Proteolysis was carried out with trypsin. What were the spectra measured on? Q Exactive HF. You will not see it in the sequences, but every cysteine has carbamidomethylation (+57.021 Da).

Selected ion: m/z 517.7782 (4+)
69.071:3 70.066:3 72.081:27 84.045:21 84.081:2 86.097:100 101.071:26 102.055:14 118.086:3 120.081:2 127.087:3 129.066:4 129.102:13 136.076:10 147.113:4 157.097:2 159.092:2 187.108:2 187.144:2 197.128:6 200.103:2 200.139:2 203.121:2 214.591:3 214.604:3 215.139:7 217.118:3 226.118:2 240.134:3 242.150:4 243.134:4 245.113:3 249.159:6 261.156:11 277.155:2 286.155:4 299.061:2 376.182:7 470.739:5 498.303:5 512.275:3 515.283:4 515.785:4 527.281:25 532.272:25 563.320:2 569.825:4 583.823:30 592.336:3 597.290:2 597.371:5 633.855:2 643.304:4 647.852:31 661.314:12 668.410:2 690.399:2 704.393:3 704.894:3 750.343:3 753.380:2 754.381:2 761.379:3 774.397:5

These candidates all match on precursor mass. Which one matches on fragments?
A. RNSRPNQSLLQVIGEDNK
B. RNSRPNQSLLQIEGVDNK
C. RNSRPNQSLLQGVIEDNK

RNSRPNQSLLQIEGVDNK, candidate B.

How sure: very high
Peaks accounted for: 70.066 [immonium P] | 72.081 [immonium V] | 84.045 [immonium E-H2O] | 84.081 [immonium K-NH3] | 86.097 [immonium L/I] | 101.071 [immonium Q] | 102.055 [immonium E] | 129.102 [y1-H2O] | 147.113 [y1] | 157.097 [internal GV] | 215.139 [internal IE-CO] | 242.150 [internal LQ] | 243.134 [internal IE] | 261.156 [y2] | 376.182 [y3] | 470.739 [b8²⁺] | 527.281 [b9²⁺] | 532.272 [y5] | 583.823 [b10²⁺] | 643.304 [y6-H2O] | 647.852 [b11²⁺] | 661.314 [y6] | 704.393 [b12²⁺] | 704.894 [b12²⁺ iso1] | 774.397 [y7]